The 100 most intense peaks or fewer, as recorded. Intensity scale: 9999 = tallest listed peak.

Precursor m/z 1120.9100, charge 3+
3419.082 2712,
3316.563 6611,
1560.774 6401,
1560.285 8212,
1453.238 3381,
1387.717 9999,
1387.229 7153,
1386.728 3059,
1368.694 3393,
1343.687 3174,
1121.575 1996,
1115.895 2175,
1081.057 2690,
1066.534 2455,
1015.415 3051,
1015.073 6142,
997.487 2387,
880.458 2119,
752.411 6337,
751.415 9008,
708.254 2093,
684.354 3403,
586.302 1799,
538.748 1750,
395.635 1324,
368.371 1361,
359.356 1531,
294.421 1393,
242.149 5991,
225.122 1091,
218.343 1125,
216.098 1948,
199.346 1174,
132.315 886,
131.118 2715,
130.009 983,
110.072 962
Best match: LQSQMSGQQLVEQ(+0.98)SHVVLSTLWEPHITQR
Estimated confidence: medium
Runners-up: LQSQMSGQ(+0.98)QLVEQSHVVLSTLWEPHITQR, very low; LQSQMSGQQ(+0.98)LVEQSHVVLSTLWEPHITQR, very low
These differ only in where the modification sits.
From protein: Bifunctional coenzyme A synthase (COASY, Q13057)
Residues: 515-543
Protein's organism: Homo sapiens
Interpreted peaks (first sequence): y6 at 751.415 | y7 at 880.458 | y8 at 1066.534 | y11^2 at 684.354 | y18^2 at 1081.057 | y23^2 at 1343.687 | y24^2 at 1387.229 | y27^2 at 1560.285 | b2 at 242.149 | b18^2 at 997.487 | b2-NH3 at 225.122 | int(QS) at 216.098 | imm H at 110.072 | y6 iso1 at 752.411 | y27^2 iso1 at 1560.774

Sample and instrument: The sample was obtained from Homo sapiens. Protein digestion was performed with trypsin. Note that fragmentation was by HCD.